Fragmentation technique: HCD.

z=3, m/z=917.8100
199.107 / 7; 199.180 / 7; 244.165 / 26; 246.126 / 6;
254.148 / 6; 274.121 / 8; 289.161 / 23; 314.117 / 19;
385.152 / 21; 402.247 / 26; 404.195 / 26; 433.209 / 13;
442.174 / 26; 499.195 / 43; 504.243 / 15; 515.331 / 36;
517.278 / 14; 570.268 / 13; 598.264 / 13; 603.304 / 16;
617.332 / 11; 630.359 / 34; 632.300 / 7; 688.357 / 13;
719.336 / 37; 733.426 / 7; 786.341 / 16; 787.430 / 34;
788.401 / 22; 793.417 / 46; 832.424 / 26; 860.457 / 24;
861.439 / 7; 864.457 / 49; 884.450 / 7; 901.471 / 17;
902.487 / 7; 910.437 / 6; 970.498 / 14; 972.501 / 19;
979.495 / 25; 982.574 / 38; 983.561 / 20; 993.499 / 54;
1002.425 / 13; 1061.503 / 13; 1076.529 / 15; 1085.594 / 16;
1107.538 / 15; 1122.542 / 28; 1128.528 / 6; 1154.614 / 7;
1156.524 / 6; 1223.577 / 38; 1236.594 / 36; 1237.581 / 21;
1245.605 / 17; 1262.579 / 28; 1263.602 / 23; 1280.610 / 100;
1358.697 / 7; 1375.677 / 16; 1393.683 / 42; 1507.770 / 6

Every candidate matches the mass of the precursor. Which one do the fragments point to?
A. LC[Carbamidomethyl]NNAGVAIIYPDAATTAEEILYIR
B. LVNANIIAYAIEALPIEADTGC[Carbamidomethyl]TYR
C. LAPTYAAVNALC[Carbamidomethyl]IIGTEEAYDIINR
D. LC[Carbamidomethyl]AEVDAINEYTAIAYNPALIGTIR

Option C: LAPTYAAVNALC[Carbamidomethyl]IIGTEEAYDIINR.

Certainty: near certain, 99%
Ions assigned: 199.107 -> PT internal, 246.126 -> LC[Carbamidomethyl]-CO internal, 274.121 -> LC[Carbamidomethyl] internal, 289.161 -> y2, 402.247 -> y3, 433.209 -> APTY internal, 504.243 -> PTYAA internal, 515.331 -> y4, 603.304 -> y10-H2O^2, 617.332 -> b6, 630.359 -> y5, 632.300 -> y11-NH3^2, 688.357 -> b7, 787.430 -> b8, 793.417 -> y6, 864.457 -> y7, 884.450 -> b9-NH3, 901.471 -> b9, 972.501 -> b10, 993.499 -> y8, 1085.594 -> b11, 1122.542 -> y9, 1223.577 -> y10, 1245.605 -> b12, 1262.579 -> y11-H2O, 1263.602 -> y11-NH3, 1280.610 -> y11, 1358.697 -> b13, 1375.677 -> y12-H2O, 1393.683 -> y12